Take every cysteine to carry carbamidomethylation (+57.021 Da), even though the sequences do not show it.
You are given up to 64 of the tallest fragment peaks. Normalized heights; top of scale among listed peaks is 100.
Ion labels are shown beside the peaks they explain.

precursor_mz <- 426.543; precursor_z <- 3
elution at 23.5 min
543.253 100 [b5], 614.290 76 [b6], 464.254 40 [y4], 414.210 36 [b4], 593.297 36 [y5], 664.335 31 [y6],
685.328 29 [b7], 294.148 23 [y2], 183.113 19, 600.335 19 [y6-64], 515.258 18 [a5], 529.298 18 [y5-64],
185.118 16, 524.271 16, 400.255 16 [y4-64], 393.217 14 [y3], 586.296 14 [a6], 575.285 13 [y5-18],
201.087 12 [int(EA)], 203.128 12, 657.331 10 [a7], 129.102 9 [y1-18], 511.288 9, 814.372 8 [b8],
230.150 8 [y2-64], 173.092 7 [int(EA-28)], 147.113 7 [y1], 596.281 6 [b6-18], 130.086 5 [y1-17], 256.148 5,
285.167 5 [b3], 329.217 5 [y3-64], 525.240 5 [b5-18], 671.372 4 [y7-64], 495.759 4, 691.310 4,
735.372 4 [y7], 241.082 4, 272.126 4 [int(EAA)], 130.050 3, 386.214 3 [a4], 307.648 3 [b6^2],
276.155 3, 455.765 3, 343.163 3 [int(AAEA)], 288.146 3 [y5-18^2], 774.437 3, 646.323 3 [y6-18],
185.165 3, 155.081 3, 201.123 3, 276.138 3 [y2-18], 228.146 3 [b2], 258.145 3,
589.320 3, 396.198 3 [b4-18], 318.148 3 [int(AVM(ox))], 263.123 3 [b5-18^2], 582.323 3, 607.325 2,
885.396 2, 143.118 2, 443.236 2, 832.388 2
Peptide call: RAGEEAAEAVM(ox)K - 99%
Molecular formula: C51H88N16O20S; Explained intensity: 82%; Backbone bonds with an ion: 10 of 11; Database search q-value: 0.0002; From protein: Uncharacterized protein (cbdbA983, A0A916KML9); Species: Dehalococcoides mccartyi; Stretches of unproven order: R1-A2

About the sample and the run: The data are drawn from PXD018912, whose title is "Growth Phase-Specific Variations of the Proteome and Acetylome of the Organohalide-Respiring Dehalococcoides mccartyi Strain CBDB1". The sample under study is from Dehalococcoides mccartyi CBDB1. Recorded for this sample: strain: CBDB1; material: cells; medium: carbonate-buffered synthetic medium with acetate, hydrogen and 1,2,3-trichlorobenzene. The proteins had been digested by trypsin.